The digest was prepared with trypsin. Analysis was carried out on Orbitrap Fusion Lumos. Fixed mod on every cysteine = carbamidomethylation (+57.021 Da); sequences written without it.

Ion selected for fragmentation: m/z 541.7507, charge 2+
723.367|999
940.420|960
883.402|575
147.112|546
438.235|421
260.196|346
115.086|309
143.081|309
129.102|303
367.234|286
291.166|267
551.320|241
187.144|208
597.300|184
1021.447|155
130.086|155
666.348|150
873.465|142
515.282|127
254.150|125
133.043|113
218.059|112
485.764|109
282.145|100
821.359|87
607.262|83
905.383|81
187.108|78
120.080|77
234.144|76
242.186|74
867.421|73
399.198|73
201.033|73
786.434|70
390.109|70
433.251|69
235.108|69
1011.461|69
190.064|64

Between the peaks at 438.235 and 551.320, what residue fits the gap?
That is a gap of 113.085, so it matches leucine or isoleucine (L/I) (residue mass 113.084).

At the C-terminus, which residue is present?
Lysine (K)

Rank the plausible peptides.
AAGCGDIFGSK (prob. 99%)

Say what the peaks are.
147.112 y1 +K
234.144 y2 +S
291.166 y3 +G
438.235 y4 +F
551.320 y5 +I
666.348 y6 +D
723.367 y7 +G
883.402 y8 +C
940.420 y9 +G
1011.461 y10 +A
143.081 b2 +AA
129.102 y1-H2O
130.086 y1-NH3
115.086 a2
190.064 internal GC-CO
218.059 internal GC
390.109 internal GCGD
120.080 Imm-F
133.043 Imm-C(cam)